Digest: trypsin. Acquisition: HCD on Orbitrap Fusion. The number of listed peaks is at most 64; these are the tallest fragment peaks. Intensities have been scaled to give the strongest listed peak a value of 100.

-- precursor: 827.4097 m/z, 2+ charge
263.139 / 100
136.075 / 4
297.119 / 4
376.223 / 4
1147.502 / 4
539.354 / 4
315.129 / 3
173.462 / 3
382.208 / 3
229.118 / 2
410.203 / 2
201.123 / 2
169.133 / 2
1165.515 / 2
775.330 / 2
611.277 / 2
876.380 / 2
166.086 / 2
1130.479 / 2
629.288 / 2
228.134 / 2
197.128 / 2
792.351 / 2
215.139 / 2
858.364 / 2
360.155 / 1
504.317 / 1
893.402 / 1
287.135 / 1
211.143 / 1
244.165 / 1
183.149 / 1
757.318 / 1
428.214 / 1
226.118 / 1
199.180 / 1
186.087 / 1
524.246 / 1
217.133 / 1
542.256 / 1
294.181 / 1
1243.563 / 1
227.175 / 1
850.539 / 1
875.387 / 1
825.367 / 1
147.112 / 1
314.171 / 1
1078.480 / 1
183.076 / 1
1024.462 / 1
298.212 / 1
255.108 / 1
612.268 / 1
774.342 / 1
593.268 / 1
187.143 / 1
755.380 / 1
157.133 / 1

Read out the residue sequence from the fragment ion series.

The 2+ precursor at m/z 827.4097 corresponds to a neutral mass of 1652.805 Da.

The y series is read from the C-terminus and starts from water plus a proton (19.018):
y1 166.086: +147.068 = F
y2 263.139: +97.053 = P
y3 376.223: +113.084 = L/I
Step from the last y ion to MH+: 1277.59 = a gap (residues unknown)

The b ladder begins at 1.007 (a proton) and is read from the N-terminus:
b? 315.129: +314.122 = a gap (could be Q + W, in either order)
b? 428.214: +113.085 = L/I
b? 542.256: +114.042 = N
b? 629.288: +87.032 = S
b? 792.351: +163.063 = Y
b? 893.402: +101.051 = T
b? 1078.480: +185.078 = a gap (could be A + N, or G + Q, in either order)
b? 1165.515: +87.035 = S

Across the two ladders, b 1165.515 to the complement of y 376.223: 113.08 = L/I

So far the sequence reads [314.122]LNSYT[185.078]SLLPF, with masses in place of the unread parts. L = Leu or Ile.

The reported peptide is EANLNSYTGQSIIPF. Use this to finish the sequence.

EAN accounts for the 314.122 gap (calc. 314.123).
GQ accounts for the 185.078 gap (calc. 185.080).
Total: 1652.805 Da calculated, 1652.805 Da from the precursor.

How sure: 0.99
Fragment annotation:
mz,ion
166.086,y1
263.139,y2
376.223,y3
315.129,b3
428.214,b4
542.256,b5
629.288,b6
792.351,b7
893.402,b8
1078.480,b10
1165.515,b11
183.076,b2-H2O
297.119,b3-H2O
410.203,b4-H2O
524.246,b5-H2O
611.277,b6-H2O
612.268,b6-NH3
774.342,b7-H2O
775.330,b7-NH3
875.387,b8-H2O
876.380,b8-NH3
1147.502,b11-H2O
287.135,a3
183.149,internal IP-CO
186.087,internal AN
199.180,internal II-CO
201.123,internal SI
211.143,internal IP
227.175,internal II
228.134,internal NL
136.075,immonium Y